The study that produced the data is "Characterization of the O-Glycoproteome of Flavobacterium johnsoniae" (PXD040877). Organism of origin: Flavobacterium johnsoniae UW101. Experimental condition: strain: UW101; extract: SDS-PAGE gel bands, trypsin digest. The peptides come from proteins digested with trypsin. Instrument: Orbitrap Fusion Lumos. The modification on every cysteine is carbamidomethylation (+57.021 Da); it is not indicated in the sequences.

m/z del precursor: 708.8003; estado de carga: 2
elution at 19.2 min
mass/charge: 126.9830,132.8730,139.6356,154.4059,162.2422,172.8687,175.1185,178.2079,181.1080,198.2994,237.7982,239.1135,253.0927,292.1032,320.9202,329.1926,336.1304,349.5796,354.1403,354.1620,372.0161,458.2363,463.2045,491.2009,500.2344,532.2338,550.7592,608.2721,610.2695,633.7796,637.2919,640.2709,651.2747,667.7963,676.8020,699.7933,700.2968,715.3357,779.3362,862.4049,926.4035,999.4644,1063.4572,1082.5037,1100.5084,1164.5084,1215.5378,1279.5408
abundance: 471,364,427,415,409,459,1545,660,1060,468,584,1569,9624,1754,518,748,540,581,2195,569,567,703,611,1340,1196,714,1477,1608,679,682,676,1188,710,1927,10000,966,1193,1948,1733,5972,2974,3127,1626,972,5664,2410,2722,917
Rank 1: HDTHFQEEM[+15.9949]AR
Confidence: confident, 99%
Calculated mass: 1415.5888 Da
Mass error: -2.0 ppm
Explained intensity: 79%
Backbone bonds with an ion: 7 of 10
Neutral mass: 1415.586 Da
Order not shown by the fragments: E7-A10
Labelled peaks:
* 175.1185 = y1
* 651.2747 = y5
* 779.3362 = y6
* 926.4035 = y7
* 1063.4572 = y8
* 532.2338 = y8++
* 1164.5084 = y9
* 1279.5408 = y10
* 640.2709 = y10++
* 253.0927 = b2
* 354.1403 = b3
* 491.2009 = b4
* 329.1926 = y3-CH4SO
* 458.2363 = y4-CH4SO
* 715.3357 = y6-CH4SO
* 862.4049 = y7-CH4SO
* 999.4644 = y8-CH4SO
* 500.2344 = y8-CH4SO++
* 1100.5084 = y9-CH4SO
* 1215.5378 = y10-CH4SO
* 608.2721 = y10-CH4SO++
* 336.1304 = b3-H2O
* 463.2045 = a4
* 676.8020 = precursor-CH4SO++
* 699.7933 = precursor-H2O++
* 700.2968 = precursor-H2O++ isotope